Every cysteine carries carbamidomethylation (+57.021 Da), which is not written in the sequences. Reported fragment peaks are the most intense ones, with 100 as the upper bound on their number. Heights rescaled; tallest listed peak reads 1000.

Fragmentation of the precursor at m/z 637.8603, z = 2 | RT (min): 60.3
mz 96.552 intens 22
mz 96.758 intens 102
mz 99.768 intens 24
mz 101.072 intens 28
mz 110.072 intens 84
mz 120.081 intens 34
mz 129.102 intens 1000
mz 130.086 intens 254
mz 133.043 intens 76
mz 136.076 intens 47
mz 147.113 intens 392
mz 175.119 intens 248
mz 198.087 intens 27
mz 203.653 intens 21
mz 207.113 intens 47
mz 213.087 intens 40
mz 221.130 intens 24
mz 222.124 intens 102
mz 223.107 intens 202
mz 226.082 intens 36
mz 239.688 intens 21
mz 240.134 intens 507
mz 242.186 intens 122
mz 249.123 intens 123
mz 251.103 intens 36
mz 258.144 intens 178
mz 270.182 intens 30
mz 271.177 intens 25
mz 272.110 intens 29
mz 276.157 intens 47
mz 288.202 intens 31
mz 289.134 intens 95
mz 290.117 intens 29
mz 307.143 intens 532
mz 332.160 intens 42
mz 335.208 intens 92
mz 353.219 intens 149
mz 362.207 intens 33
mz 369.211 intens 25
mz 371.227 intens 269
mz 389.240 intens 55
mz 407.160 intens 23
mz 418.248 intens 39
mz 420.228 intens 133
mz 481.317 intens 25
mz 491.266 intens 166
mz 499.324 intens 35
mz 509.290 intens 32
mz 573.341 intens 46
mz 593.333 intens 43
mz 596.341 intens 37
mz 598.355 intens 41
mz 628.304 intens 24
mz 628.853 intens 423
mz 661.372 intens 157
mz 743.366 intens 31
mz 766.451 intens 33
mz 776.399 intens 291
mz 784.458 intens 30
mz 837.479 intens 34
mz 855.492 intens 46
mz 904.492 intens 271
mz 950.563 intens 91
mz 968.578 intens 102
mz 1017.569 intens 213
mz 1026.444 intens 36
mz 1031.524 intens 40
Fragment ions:
y1 147.113
y2 307.143
y3 420.228
y4 491.266
y6 661.372
y7 776.399
y8 904.492
y9 1017.569
y9^2+ 509.290
y10^2+ 573.341
b2 258.144
b3 371.227
b4 499.324
b7 784.458
b8 855.492
b9 968.578
y1-H2O 129.102
y1-NH3 130.086
y2-H2O 289.134
y2-NH3 290.117
b2-H2O 240.134
b3-H2O 353.219
b4-H2O 481.317
b5-H2O 596.341
b7-H2O 766.451
b8-H2O 837.479
b9-H2O 950.563
precursor-H2O^2+ 628.853
internal KL 242.186
immonium C(cam) 133.043
Peptide matches:
* EKLKDGIALCK - 99%
PTMs: only the fixed ones
Elemental formula: C55H99N15O17S
Calculated monoisotopic mass: 1273.7064 Da
Precursor mass error: -0.3 ppm
Share of listed intensity explained: 75%
Backbone bonds with an ion: 9 of 10
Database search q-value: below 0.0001

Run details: The biological material was derived from Trichoplax sp. H2. The sample: material: whole animals. The peptides result from digestion with trypsin. Acquired on Q Exactive with HCD.